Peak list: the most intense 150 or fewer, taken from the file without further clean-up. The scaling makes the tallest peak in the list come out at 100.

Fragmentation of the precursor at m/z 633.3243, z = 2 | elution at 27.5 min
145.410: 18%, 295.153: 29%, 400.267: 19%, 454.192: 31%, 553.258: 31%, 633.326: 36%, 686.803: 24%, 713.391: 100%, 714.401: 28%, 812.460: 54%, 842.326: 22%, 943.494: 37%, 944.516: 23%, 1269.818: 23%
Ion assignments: 400.27 -> y3 +KPR | 713.39 -> y6 +PTD | 812.46 -> y7 +V | 943.49 -> y8 +M | 454.19 -> b5 | 553.26 -> b6 +V | 633.33 -> precursor^2 | 714.40 -> y6 isotope
Match: GAGHMVPTDKPR (90%)
Modifications: none
Formula: C53H88N18O16S
Monoisotopic mass: 1264.6346 Da
Mass error: -0.5 ppm
Matched intensity: 71%
Cleavages seen: 4 of 11
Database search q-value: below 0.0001
Source protein: Lysosomal protective protein (Ctsa, P16675)
Organism: Mus musculus
Observed mass: 1264.634 Da

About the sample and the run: The biological material was derived from Mus musculus. Protease: trypsin. Mass spectrometer Orbitrap Exploris 480, fragmentation HCD.